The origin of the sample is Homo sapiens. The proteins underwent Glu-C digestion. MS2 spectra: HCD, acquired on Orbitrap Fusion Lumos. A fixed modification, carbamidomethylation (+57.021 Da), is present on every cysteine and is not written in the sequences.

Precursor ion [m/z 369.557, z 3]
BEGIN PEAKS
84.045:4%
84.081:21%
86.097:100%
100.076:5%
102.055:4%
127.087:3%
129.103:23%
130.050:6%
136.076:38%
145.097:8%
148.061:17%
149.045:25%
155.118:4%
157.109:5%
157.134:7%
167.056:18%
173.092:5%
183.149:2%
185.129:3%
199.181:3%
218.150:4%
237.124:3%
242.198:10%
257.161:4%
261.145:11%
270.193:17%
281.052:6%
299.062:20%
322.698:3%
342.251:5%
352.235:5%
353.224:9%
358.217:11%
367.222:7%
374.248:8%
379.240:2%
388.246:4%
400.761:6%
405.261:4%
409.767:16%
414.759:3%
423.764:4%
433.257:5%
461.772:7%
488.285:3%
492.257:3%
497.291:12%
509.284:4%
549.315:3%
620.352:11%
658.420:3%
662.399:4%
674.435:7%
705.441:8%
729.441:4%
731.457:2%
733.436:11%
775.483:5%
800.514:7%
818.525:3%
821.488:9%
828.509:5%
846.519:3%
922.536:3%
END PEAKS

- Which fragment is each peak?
  84.045: Imm-E-H2O, 84.081: Imm-K-NH3, 86.097: Imm-L/I, 102.055: Imm-E, 130.050: y1-H2O, 136.076: Imm-Y, 145.097: AT-CO internal, 148.061: y1, 157.134: a2, 173.092: AT internal, 185.129: b2, 261.145: y2, 358.217: b6-H2O++, 367.222: b6++, 414.759: b7-H2O++, 423.764: b7++, 461.772: y7++, 488.285: y8-H2O++, 492.257: ATYR internal, 497.291: y8++, 549.315: TYRK internal, 658.420: y5, 705.441: a6, 733.436: b6, 818.525: a7, 821.488: y6, 828.509: b7-H2O, 846.519: b7, 922.536: y7

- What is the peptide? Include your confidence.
  IATYRKLLE [secure, 99%]

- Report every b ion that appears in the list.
  b2, b6 and b7.

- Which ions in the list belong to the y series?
  y1, y2, y5, y6, y7 and y8.